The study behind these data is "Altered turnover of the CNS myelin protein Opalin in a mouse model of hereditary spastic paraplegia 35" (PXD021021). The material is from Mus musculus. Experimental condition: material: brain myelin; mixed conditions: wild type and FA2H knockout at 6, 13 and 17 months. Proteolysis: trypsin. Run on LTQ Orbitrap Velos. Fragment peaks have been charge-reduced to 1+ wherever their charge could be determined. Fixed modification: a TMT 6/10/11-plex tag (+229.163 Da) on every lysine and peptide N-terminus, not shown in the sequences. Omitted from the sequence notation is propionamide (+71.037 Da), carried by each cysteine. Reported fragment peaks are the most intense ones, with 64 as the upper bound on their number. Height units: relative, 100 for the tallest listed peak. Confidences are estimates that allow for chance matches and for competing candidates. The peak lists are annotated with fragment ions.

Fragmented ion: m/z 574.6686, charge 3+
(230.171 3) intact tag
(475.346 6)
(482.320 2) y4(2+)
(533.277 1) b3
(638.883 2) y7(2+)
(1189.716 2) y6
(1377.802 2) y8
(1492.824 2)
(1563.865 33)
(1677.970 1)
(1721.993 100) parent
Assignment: DTSPEKTEK - 90%
PTMs: only the fixed ones; Intensity explained: 72%; Cleavages seen: 4 of 8; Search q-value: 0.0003; From protein: Microtubule-associated protein 2 (Map2, P20357); Measured neutral mass: 1720.984 Da